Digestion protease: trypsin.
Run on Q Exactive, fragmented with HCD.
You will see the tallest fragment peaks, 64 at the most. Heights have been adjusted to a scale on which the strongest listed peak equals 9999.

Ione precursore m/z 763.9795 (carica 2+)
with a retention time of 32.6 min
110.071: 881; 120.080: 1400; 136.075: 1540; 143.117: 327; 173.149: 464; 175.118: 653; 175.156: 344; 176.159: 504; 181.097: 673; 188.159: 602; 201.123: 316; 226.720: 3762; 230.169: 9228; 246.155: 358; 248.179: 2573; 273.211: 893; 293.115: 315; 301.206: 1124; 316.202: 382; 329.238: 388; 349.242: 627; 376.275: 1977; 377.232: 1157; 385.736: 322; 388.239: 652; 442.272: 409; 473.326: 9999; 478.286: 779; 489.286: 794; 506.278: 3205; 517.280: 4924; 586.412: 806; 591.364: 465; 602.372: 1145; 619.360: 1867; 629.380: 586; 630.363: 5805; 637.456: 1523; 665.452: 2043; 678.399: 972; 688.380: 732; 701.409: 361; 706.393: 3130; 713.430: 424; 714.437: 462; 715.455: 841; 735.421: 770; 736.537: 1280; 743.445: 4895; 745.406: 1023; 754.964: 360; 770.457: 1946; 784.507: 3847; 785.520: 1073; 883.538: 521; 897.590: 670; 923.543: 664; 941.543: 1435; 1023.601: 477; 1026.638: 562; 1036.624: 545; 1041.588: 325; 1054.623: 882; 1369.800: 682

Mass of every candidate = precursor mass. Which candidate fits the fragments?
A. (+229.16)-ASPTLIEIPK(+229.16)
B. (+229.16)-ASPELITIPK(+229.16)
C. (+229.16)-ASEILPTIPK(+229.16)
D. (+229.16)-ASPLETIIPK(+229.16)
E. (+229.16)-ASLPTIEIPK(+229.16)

(C)
Counting the matched b and y ions gives 8 for A, 7 for B, 12 for C, 7 for D and 9 for E.

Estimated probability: 99%
Ions assigned: 230.169 (whole tag) | 273.211 (a1) | 301.206 (b1) | 376.275 (y1) | 388.239 (b2) | 473.326 (y2) | 489.286 (a3) | 517.280 (b3) | 586.412 (y3) | 602.372 (a4) | 630.363 (b4) | 715.455 (a5) | 743.445 (b5) | 754.964 (precursor-H2O^2) | 784.507 (y5) | 785.520 (y5+i) | 897.590 (y6) | 923.543 (b7-H2O) | 941.543 (b7) | 1026.638 (a8) | 1036.624 (b8-H2O) | 1054.623 (b8)